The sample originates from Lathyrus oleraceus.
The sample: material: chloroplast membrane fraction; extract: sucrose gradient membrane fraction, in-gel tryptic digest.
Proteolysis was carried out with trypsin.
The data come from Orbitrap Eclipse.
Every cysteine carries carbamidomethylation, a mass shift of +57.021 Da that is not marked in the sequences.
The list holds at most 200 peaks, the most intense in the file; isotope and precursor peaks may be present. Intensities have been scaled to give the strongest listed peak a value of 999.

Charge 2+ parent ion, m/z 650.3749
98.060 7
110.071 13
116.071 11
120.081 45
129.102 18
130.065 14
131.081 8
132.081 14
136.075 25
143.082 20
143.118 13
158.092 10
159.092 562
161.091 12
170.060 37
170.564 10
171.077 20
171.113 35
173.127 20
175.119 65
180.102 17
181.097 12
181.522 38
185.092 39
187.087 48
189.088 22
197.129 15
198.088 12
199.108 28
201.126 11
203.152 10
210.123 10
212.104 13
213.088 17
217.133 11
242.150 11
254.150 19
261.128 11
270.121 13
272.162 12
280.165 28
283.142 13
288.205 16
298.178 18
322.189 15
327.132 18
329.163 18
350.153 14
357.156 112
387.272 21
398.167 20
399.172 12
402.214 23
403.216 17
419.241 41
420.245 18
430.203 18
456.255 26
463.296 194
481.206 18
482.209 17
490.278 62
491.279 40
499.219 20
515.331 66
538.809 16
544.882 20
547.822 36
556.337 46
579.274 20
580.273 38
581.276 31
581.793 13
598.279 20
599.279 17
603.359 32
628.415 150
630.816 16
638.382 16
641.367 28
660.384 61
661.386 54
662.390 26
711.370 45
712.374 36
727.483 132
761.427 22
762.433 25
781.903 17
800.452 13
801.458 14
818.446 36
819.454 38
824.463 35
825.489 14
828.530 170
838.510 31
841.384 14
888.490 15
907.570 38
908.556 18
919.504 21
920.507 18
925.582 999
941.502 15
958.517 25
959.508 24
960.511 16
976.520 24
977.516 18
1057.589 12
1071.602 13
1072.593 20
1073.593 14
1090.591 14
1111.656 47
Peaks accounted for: y1-NH3 158.092, W immonium 159.092, a2 161.091, b2-H2O 171.077, internal PT-CO 171.113, internal TV-CO 173.127, y1 175.119, internal PT-H2O 181.097, b2 189.088, internal PT 199.108, internal TV 201.126, internal LQ 242.150, internal PTV-H2O 280.165, y2 288.205, internal PTV 298.178, b3-H2O 357.156, y3 387.272, y8²⁺ 463.296, y4 515.331, y9-NH3²⁺ 547.822, y9²⁺ 556.337, y5 628.415, precursor-H2O²⁺ 641.367, y6 727.483, y7 828.530, y8-H2O 907.570, y8-NH3 908.556, y8 925.582, y9 1111.656
Peptide matches:
#1 STWPTVLQVLR (very high)
Modifications: none; Precursor mass error: +0.4 ppm; Explained intensity: 61%; Bond coverage: 9 of 10; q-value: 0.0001; Protein match: DUF21 domain-containing protein (KIW84_020221, A0A9D4Y6S5)
Further peaks fit a co-eluting peptide: DPNATVIM(+15.99)LGTGTGIAPFR [z=3] - b2 213.088, y2 322.189, b3 327.132, b4 398.167, y3 419.241, y4 490.278, b5 499.219, b6 598.279, y5 603.359, y6 660.384, b7 711.370, y7 761.427, y9 919.504, y10 976.520